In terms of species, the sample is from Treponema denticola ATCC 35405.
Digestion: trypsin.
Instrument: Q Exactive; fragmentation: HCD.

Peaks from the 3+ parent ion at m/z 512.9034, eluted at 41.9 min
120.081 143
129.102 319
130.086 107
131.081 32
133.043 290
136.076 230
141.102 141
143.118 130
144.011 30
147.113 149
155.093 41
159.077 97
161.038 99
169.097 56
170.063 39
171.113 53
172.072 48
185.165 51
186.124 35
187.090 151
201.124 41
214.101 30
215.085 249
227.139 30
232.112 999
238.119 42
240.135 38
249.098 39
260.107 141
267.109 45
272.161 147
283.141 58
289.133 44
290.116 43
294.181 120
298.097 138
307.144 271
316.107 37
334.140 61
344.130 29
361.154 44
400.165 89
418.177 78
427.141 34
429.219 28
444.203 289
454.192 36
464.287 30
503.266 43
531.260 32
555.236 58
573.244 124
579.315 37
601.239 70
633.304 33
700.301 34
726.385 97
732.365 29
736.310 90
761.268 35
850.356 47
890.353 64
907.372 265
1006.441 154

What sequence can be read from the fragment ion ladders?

Precursor neutral mass is 1535.688 Da (m/z 512.9034, charge state 3+).

In the y series, reading runs from the C-terminus and begins at water plus a proton (19.018):
y1 147.113: +128.095 = K
y2 307.144: +160.031 = C(+57.02)
y3 444.203: +137.059 = H
y4 573.244: +129.041 = E
y5 736.310: +163.066 = Y
y6 850.356: +114.046 = N
y7 907.372: +57.016 = G
y8 1006.441: +99.069 = V
Mass difference, last y ion to MH+: 530.25 = a stretch that the mass alone does not identify

Take a proton (1.007) as the start and read the b series from the N-terminus:
b2 260.107: +259.100 = possibly C(+57.02) + V, or M + Q
b3 361.154: +101.047 = T
b4 418.177: +57.023 = G
b5 531.260: +113.083 = L/I

Putting the steps together: <gap 259.100>TGLVGNYEHC[Carbamidomethyl]K. This is not a full sequence. L = Leu or Ile.

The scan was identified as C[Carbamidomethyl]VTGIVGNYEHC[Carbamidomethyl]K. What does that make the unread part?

- C[Carbamidomethyl]V: calculated 259.099, observed 259.100
Its calculated mass is 1535.686 Da, and the precursor gives 1535.688.

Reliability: confident, 99%
Annotation:
a2: 232.11
y1-H2O: 129.10
a1: 133.04
y3: 444.20
y2: 307.14
y7: 907.37
imm. Y: 136.08
y8: 1006.44
y1: 147.11
int. TGI: 272.16
b2: 260.11
int. HC[Carbamidomethyl]: 298.10
int. GI-CO: 143.12
y4: 573.24
y1-NH3: 130.09
int. TG: 159.08
y5: 736.31
b4-H2O: 400.17
b4: 418.18
y7-NH3: 890.35
y4-H2O: 555.24
int. GI: 171.11
int. GN: 172.07
y6: 850.36
int. EH: 267.11
y2-H2O: 289.13
b3: 361.15
a5: 503.27
y2-NH3: 290.12
int. VT: 201.12
int. EH-H2O: 249.10
y7++: 454.19
int. EHC[Carbamidomethyl]: 427.14
b5: 531.26
int. TG-CO: 131.08